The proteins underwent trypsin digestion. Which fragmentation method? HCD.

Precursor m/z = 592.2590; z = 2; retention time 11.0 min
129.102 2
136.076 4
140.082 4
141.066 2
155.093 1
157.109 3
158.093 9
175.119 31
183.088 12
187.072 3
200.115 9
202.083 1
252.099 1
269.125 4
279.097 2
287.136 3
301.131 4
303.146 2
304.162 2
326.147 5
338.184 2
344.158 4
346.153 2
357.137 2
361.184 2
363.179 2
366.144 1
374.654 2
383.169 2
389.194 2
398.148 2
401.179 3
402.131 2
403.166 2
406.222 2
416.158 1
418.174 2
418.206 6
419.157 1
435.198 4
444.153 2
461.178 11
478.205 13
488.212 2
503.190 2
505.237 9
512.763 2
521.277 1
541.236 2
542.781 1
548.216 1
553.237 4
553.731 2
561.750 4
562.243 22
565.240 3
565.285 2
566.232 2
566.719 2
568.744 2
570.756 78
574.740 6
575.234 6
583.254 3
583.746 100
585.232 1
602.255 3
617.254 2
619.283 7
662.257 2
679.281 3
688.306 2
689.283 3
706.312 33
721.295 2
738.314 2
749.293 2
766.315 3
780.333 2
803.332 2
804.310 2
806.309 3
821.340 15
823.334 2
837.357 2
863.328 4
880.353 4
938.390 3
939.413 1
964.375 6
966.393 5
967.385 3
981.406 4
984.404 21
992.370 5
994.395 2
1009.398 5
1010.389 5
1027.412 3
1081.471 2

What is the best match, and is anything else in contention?
[Carbamyl]-RYDSNSGGER, 0.99

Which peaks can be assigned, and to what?
imm(Y)	136.076
y1-H2O	157.109
y1-NH3	158.093
y1	175.119
internal GE	187.072
b1	200.115
internal SN	202.083
internal YD	279.097
y2-NH3	287.136
y2	304.162
y3-NH3	344.158
b2-NH3	346.153
y3	361.184
b2	363.179
b6-H2O^2	374.654
y4-NH3	401.179
b7-H2O^2	403.166
y4	418.206
b3-NH3	461.178
b3	478.205
y5-NH3	488.212
y5	505.237
b4-NH3	548.216
b4	565.240
precursor-H2O^2	583.254
precursor-NH3^2	583.746
y6-NH3	602.255
y6	619.283
b5-NH3	662.257
b5	679.281
y7-H2O	688.306
y7-NH3	689.283
y7	706.312
a6	738.314
b6-NH3	749.293
b6	766.315
y8-H2O	803.332
y8-NH3	804.310
b7-NH3	806.309
y8	821.340
b7	823.334
b8-NH3	863.328
b8	880.353
y9-H2O	966.393
y9-NH3	967.385
a9	981.406
y9	984.404
b9-NH3	992.370
b9	1009.398

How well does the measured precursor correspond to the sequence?
The error is +1.7 ppm relative to the theoretical m/z of 592.2580.

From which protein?
26S proteasome regulatory subunit 4 (PSMC1, P62191), residues 294 to 303.

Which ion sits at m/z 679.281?
The peak at m/z 679.281 is assigned to b5, which represents the first 5 residues (RYDSN), charge 1+.